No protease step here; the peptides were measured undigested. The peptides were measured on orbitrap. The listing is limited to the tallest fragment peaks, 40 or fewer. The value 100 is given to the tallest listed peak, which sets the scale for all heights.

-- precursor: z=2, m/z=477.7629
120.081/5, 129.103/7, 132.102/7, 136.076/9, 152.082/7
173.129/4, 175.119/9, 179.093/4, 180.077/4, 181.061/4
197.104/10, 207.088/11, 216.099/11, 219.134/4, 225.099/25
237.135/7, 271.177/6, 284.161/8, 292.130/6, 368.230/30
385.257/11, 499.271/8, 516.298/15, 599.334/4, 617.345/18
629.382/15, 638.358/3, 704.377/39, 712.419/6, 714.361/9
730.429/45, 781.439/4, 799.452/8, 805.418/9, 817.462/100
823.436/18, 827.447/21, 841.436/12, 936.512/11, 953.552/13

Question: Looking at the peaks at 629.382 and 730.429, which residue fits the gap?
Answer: A difference of 101.047 is observed; it matches threonine (T), residue mass 101.048.

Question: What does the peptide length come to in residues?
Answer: Residue count: 8.

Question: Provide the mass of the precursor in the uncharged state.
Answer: It comes to 953.511 Da, via (m/z − 1.00728) × 2.

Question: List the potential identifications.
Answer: HSTIMPRL (0.99)

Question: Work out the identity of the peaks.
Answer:
132.102	y1
197.104	a2
207.088	b2-H2O
225.099	b2
271.177	y2-NH3
368.230	y3-NH3
385.257	y3
499.271	y4-NH3
516.298	y4
629.382	y5
712.419	y6-H2O
730.429	y6
799.452	y7-H2O
805.418	b7-H2O
817.462	y7